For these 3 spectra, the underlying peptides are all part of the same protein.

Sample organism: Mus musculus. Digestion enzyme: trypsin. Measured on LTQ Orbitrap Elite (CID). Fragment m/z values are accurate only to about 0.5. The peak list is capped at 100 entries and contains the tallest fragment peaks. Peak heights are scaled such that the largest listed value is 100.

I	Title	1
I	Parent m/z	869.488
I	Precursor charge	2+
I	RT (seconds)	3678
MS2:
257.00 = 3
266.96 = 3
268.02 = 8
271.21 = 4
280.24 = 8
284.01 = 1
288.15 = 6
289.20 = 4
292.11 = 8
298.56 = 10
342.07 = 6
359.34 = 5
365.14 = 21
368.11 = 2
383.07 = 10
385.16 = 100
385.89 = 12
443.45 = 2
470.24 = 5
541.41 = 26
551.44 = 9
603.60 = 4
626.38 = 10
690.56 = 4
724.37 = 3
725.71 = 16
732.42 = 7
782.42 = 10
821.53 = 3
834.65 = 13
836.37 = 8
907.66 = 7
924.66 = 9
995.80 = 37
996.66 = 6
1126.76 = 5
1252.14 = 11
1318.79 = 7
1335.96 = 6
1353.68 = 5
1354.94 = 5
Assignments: y(2)-NH3 at 271.21; y(2) at 288.15; y(3) at 385.16; b(5) at 470.24; y(5) at 541.41; y(7) at 725.71; b(8)-H2O or y(15)++ at 782.42; y(8)-H2O at 821.53; y(10) at 995.80; b(11) at 1126.76; b(14)-H2O at 1335.96; b(14) at 1353.68
Putative peptide: SSVPVWSGVNIAGVPLR (prob. 99%)

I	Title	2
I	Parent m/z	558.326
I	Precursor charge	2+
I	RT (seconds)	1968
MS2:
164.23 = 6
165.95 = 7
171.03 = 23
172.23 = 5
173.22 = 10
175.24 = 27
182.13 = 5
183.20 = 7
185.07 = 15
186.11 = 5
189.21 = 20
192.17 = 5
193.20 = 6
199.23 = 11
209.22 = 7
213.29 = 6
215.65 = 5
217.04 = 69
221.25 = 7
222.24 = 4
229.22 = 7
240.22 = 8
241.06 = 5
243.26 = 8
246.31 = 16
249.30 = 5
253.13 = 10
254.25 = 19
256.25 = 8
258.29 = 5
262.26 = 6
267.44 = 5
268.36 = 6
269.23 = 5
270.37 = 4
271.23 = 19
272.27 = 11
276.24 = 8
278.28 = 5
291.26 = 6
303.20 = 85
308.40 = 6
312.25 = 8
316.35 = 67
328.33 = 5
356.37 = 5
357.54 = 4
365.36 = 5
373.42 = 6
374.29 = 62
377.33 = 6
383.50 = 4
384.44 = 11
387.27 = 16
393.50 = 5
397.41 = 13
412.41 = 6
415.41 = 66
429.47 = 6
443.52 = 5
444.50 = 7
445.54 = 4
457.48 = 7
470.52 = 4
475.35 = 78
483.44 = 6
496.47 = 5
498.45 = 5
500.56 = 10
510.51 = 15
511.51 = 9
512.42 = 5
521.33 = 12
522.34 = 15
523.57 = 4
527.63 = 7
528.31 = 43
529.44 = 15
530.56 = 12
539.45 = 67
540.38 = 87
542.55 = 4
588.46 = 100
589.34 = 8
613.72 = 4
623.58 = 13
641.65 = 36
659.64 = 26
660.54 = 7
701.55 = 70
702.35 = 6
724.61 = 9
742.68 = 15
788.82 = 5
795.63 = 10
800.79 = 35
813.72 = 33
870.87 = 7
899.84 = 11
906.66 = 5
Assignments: y(1) at 175.24; a(2) at 189.21; b(2)-H2O at 199.23; b(2) at 217.04; y(2) at 246.31; y(3) at 303.20; b(3) at 316.35; y(4) at 374.29; a(4) at 387.27; b(4)-H2O at 397.41; b(4) at 415.41; y(5) at 475.35; b(5)-H2O at 510.51; b(5) at 528.31; b(5) iso1 at 529.44; y(6) at 588.46; y(6) iso1 at 589.34; b(6)-H2O at 623.58; b(6) at 641.65; y(7) at 701.55; b(7)-H2O at 724.61; b(7) at 742.68; b(8)-H2O at 795.63; y(8) at 800.79; b(8) at 813.72; y(9) at 899.84
Putative peptide: SEVVIITAGAR (prob. 99%)

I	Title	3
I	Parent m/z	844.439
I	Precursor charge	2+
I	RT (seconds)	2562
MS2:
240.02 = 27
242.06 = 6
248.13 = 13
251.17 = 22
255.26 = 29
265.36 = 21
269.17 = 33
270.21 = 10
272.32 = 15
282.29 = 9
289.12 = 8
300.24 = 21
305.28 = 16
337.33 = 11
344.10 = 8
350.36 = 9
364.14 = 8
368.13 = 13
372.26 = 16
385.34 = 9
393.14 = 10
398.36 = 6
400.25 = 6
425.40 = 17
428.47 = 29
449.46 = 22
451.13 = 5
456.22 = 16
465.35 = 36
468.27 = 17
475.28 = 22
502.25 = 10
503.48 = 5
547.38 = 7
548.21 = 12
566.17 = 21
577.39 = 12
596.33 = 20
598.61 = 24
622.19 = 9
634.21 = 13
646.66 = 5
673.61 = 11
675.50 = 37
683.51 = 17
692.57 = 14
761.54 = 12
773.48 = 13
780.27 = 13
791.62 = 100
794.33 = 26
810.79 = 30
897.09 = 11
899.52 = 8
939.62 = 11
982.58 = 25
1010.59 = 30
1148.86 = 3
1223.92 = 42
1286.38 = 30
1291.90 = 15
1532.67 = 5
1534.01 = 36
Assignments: y(2)-H2O at 251.17; y(2) at 269.17; a(3) at 272.32; b(3)-H2O at 282.29; b(3) at 300.24; y(3)-H2O at 350.36; y(3) at 368.13; a(4) at 385.34; y(8)++ at 449.46; y(4) at 465.35; b(7)-H2O at 773.48; b(7) at 791.62; y(7) at 810.79; y(9) at 1010.59; b(11) at 1223.92; b(14) at 1532.67
Putative peptide: GELIQHISSEEPVLH (prob. 99%)

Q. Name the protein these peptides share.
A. L-lactate dehydrogenase (Ldhal6b, Q8BVP2).

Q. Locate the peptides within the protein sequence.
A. GELIQHISSEEPVLH (56-70), SEVVIITAGAR (139-149), SSVPVWSGVNIAGVPLR (246-262).

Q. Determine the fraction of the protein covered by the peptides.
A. Out of 382 residues, 43; that is 11%.